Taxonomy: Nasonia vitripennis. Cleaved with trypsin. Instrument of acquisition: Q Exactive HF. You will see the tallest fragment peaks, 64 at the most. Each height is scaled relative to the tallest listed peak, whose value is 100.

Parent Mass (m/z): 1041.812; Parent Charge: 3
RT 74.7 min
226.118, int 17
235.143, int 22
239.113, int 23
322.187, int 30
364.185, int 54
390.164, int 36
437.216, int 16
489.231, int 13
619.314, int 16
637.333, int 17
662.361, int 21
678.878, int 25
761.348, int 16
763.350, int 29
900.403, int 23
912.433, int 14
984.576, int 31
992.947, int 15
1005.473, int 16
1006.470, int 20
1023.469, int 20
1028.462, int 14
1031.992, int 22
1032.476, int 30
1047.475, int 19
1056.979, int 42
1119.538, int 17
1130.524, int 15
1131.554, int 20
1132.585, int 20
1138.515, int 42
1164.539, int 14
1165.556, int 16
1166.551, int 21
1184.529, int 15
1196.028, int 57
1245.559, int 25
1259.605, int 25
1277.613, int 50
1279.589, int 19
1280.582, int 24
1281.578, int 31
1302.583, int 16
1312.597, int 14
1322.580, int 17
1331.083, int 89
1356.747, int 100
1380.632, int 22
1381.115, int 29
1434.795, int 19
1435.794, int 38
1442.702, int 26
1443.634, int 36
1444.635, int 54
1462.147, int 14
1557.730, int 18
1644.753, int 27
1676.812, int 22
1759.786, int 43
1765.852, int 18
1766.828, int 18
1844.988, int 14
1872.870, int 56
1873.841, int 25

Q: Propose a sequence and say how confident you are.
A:
  SIYVGNVDYGATAEELEQHFHGC[Carbamidomethyl]GSINR: firm

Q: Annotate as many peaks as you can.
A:
364.185	b3
763.350	y7
900.403	y8
992.947	y17^2
1028.462	y18^2
1047.475	y9
1056.979	y19^2
1138.515	y20^2
1166.551	y10-18
1184.529	y10
1196.028	y21^2
1245.559	y22^2
1280.582	b23-18^2
1302.583	y23^2
1312.597	y11
1322.580	y24-17^2
1331.083	y24^2
1380.632	y25^2
1462.147	y26^2

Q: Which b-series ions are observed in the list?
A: b3.